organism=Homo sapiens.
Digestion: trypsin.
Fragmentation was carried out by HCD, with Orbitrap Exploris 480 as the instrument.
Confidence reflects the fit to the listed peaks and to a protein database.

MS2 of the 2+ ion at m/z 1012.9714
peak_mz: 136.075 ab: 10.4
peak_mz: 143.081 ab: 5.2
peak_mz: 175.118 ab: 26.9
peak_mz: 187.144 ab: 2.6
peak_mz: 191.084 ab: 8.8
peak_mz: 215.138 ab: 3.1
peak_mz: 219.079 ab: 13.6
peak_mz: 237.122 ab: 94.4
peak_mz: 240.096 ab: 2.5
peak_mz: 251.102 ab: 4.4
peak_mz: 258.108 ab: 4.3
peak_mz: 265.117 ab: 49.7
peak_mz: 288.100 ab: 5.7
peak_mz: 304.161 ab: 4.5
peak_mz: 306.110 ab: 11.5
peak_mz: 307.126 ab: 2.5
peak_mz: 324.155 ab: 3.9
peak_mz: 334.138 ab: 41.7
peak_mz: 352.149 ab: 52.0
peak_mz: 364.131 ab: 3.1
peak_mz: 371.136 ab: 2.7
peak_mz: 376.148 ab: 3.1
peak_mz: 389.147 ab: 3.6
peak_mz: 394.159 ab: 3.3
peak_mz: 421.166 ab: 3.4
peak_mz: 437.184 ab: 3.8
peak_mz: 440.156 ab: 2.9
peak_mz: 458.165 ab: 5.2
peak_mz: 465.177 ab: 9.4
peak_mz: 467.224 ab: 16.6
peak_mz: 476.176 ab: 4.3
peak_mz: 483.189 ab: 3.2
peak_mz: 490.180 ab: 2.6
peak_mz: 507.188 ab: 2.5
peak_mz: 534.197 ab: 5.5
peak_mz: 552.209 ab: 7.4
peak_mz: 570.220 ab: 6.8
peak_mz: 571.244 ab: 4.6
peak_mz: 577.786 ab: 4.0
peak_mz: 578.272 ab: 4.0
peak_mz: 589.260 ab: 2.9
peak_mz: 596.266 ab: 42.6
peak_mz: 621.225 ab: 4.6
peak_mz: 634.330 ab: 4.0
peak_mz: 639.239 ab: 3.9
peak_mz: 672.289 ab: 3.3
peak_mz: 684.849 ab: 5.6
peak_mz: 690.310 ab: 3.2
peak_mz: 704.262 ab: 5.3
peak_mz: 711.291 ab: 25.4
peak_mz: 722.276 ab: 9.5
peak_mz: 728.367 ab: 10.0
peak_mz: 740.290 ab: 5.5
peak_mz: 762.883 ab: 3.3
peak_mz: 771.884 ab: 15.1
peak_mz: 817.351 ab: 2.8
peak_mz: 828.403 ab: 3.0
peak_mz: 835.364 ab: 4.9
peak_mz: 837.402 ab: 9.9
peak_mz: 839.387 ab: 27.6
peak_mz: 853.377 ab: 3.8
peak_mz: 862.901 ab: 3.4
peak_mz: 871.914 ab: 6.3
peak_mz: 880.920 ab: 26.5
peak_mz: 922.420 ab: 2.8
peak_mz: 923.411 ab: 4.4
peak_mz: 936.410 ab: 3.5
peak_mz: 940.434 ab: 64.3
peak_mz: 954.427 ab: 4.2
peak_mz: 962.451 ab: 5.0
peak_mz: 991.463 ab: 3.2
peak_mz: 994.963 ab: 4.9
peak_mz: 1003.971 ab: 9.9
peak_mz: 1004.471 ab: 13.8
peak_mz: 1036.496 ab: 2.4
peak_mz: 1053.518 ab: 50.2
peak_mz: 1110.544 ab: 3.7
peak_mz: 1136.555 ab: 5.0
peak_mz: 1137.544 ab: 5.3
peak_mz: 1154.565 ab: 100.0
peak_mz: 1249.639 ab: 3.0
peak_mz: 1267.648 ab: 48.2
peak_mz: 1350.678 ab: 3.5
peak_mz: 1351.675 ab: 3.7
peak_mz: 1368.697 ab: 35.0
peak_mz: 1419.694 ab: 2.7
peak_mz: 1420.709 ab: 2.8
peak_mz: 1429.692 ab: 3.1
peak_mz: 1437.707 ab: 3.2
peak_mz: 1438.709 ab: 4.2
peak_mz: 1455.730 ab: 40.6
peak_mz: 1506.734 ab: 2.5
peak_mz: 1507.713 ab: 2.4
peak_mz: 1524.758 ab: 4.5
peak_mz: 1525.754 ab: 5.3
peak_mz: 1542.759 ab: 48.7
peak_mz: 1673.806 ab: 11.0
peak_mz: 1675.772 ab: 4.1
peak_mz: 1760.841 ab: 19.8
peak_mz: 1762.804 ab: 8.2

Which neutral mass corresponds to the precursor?
2023.928 Da, where the mass equals 2 times (m/z − 1.00728).

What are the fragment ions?
y1 +R 175.12
y2 +E 304.16
y3 +Y 467.22
y4 +E 596.27
y5 +D 711.29
y6 +K 839.39
y7 +T 940.43
y8 +L 1053.52
y9 +T 1154.57
y9 2+ 577.79
y10 +L 1267.65
y10 2+ 634.33
y11 +T 1368.70
y11 2+ 684.85
y12 +S 1455.73
y12 2+ 728.37
y13 +S 1542.76
y13 2+ 771.88
y14 +M 1673.81
y14 2+ 837.40
y15 +S 1760.84
y15 2+ 880.92
y16 2+ +Y 962.45
b2 +TY 265.12
b3 +S 352.15
b4 +M 483.19
b5 +S 570.22
b13 1429.69
y7-H2O 922.42
y7-NH3 923.41
y8-NH3 1036.50
y9-H2O 1136.56
y9-NH3 1137.54
y10-H2O 1249.64
y11-H2O 1350.68
y11-NH3 1351.68
y12-H2O 1437.71
y12-NH3 1438.71
y13-H2O 1524.76
y13-H2O 2+ 762.88
y14-H2O 2+ 828.40
y15-H2O 2+ 871.91
b3-H2O 334.14
b4-H2O 465.18
b5-H2O 552.21
b6-H2O 639.24
b7-H2O 740.29
b8-H2O 853.38
b9-H2O 954.43
a2 237.12
a3 324.16
prec-H2O 2+ 1003.97
internal TL-CO 187.14
internal SM-CO 191.08
internal TL 215.14
internal SM 219.08
internal YS 251.10
internal SMS-H2O 288.10
internal SMS 306.11
imm(Y) 136.08
prec-H2O 2+ M+1 1004.47
y13-H2O M+1 1525.75

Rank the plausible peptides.
TYSMSSTLTLTKDEYER, secure, 99%

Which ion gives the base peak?
The peak at m/z 1154.565 is y9: the last 9 residues (TLTKDEYER), charge 1+.

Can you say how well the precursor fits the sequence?
Since the calculated m/z is 1012.9777, the error works out to -6.2 ppm.

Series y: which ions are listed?
y1, y2, y3, y4, y5, y6, y7, y8, y9, y10, y11, y12, y13, y14, y15 and y16.